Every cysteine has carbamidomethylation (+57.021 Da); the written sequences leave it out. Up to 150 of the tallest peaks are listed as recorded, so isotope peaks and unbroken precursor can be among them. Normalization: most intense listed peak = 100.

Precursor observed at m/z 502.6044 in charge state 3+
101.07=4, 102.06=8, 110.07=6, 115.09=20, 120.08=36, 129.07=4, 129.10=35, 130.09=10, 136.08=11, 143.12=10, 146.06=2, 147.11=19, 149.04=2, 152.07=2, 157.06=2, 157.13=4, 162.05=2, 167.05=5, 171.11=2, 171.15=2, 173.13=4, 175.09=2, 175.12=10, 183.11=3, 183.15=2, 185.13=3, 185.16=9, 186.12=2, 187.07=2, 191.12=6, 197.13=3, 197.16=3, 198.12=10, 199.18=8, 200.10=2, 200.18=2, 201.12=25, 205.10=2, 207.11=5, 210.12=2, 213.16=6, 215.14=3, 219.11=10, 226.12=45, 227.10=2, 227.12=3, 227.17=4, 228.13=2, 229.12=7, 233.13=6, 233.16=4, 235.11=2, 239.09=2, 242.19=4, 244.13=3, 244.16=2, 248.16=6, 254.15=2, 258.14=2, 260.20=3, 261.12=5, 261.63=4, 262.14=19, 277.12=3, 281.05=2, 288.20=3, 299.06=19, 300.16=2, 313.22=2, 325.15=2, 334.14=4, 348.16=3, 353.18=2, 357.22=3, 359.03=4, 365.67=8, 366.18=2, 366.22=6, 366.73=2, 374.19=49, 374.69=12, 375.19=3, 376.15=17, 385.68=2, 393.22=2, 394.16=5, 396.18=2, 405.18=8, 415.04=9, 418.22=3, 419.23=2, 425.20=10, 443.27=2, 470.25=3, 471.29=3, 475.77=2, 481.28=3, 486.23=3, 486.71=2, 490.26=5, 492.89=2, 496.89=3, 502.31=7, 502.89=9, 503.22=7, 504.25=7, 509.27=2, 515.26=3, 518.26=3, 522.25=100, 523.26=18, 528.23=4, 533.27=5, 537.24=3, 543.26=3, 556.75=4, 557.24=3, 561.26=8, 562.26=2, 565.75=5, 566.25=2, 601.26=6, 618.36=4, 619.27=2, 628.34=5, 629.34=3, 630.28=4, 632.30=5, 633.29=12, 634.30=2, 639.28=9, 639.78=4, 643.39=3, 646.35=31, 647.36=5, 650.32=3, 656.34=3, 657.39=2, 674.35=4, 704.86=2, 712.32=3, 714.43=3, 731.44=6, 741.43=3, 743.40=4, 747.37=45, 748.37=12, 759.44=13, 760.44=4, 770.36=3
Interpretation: LKAFEGIPQPYDK (high, 99%)
Modified residues: none | Calculated mass: 1504.7926 Da | Precursor mass error: -0.8 ppm | Share of listed intensity explained: 62% | Cleavages seen: 9 of 12 | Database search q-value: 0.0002 | Source protein: Ribosomal protein L13a (AXG93_406s1550, A0A176VC95) | Position in protein: 107-119 | Taxon: Marchantia polymorpha | Precursor neutral mass: 1504.791 Da | Order taken from the database: L1-K2, F4-G6
Peak identities: 522.25: y4 | 374.19: y6^2 | 226.12: internal PQ | 747.37: y6 | 120.08: imm(F) | 129.10: y1-18 | 646.35: b6 | 262.14: y2 | 147.11: y1 | 523.26: y4+i | 376.15: internal PYD | 759.44: b7 | 374.69: y6^2+i | 633.29: y5-17 | 748.37: y6+i | 136.08: imm(Y) | 198.12: internal PQ-28 | 425.20: y3 | 130.09: y1-17 | 143.12: internal GI-28 | 219.11: internal AF | 365.67: y6-17^2 | 102.06: imm(E) | 405.18: internal AFEG | 504.25: y4-18 | 191.12: internal AF-28 | 233.13: internal PY-28 | 731.44: a7 | 601.26: internal PQPYD | 632.30: y5-18 | 261.12: internal PY | 628.34: b6-18 | 647.36: b6+i | 334.14: internal FEG | 101.07: imm(Q) | 242.19: b2 | 760.44: b7+i | 618.36: a6 | 261.63: y4^2 | 650.32: y5 | 244.13: y2-18 | 227.12: internal PQ+i | 348.16: internal AFE | 277.12: internal FE | 486.23: internal PQPY | 741.43: b7-18 | 300.16: internal EGI | 366.18: y6-17^2+i | 171.11: internal GI | 187.07: internal EG | 313.22: b3 | 443.27: b4-17 | 634.30: y5-17+i

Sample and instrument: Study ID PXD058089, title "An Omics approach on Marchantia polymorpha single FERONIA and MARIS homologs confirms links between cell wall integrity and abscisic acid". Organism: Marchantia polymorpha. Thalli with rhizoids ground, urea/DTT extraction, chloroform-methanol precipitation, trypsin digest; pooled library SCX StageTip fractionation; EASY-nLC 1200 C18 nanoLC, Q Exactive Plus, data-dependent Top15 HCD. Sample details: run type: fraction series; material: thallus with rhizoids; pooled conditions: Tak-1, Tak-2, Mpfer-1, Mpmri-1; extract: strong cation exchange fractionation; fraction: SCX fraction 8. Peptides were generated by digestion with trypsin. Spectra from Q Exactive Plus, fragmentation method HCD.